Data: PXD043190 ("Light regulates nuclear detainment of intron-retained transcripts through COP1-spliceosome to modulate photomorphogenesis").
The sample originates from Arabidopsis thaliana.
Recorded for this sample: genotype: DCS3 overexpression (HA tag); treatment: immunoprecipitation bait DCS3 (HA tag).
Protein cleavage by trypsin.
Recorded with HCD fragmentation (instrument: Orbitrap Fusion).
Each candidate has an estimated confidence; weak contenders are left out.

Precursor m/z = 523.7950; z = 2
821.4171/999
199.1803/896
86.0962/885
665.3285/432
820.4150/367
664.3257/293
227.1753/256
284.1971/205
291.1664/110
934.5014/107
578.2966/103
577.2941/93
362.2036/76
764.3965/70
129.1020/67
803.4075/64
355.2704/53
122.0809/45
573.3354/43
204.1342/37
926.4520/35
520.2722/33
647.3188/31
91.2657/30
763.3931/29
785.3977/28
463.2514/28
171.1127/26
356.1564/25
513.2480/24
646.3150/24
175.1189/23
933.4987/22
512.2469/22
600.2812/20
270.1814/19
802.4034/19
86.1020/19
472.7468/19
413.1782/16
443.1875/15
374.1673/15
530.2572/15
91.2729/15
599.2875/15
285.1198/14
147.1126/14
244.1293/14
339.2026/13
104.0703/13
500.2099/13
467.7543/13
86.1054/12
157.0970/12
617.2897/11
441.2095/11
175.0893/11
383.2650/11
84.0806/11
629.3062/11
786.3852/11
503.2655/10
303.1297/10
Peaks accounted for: 147.1126 = y1 +K, 204.1342 = y2 +G, 291.1664 = y3 +S, 362.2036 = y4 +A, 463.2514 = y5 +T, 520.2722 = y6 +G, 577.2941 = y7 +G, 664.3257 = y8 +S, 763.3931 = y9 +V, 820.4150 = y10 +G, 933.4987 = y11 +I, 227.1753 = b2 +II, 284.1971 = b3 +G, 383.2650 = b4 +V, 129.1020 = y1-H2O, 646.3150 = y8-H2O, 802.4034 = y10-H2O, 199.1803 = a2, 355.2704 = a4, 157.0970 = GV internal, 171.1127 = IG internal, 244.1293 = GVS internal, 270.1814 = IGV internal, 303.1297 = SGGT internal, 84.0806 = imm K-NH3, 86.0962 = imm L/I
Match: IIGVSGGTASGK
Estimated confidence: 99%
Precursor error: -1.3 ppm
Bond coverage: 11 of 11
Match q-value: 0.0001
Precursor neutral mass: 1045.575 Da
Cleavage: one end was not made by the enzyme
Order not shown by the fragments: none